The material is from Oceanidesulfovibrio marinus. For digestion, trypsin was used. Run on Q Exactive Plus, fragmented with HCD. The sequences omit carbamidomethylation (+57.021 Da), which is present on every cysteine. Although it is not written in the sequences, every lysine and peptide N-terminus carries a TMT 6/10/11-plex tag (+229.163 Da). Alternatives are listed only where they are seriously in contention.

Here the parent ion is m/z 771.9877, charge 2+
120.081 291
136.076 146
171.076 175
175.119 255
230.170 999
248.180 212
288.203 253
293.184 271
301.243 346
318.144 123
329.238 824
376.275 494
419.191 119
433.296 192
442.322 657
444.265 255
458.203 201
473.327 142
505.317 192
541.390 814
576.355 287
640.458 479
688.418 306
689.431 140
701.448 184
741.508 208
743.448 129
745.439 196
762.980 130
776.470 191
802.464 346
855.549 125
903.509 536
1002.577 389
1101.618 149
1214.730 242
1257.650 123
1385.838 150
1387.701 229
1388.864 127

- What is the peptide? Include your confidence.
  VLVVTGGPGTGK
Confidence: 0.99

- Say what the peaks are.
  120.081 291 unknown
136.076 146 unknown
171.076 175 unknown
175.119 255 unknown
230.170 999 tag ion
248.180 212 unknown
288.203 253 unknown
293.184 271 unknown
301.243 346 a1
318.144 123 unknown
329.238 824 b1
376.275 494 y1
419.191 119 unknown
433.296 192 y2
442.322 657 b2
444.265 255 unknown
458.203 201 unknown
473.327 142 unknown
505.317 192 unknown
541.390 814 b3
576.355 287 unknown
640.458 479 b4
688.418 306 y5
689.431 140 unknown
701.448 184 unknown
741.508 208 b5
743.448 129 unknown
745.439 196 y6
762.980 130 p-H2O²⁺
776.470 191 unknown
802.464 346 y7
855.549 125 b7
903.509 536 y8
1002.577 389 y9
1101.618 149 unknown
1214.730 242 y11
1257.650 123 unknown
1385.838 150 unknown
1387.701 229 unknown
1388.864 127 unknown

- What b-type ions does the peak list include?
  b1, b2, b3, b4, b5 and b7.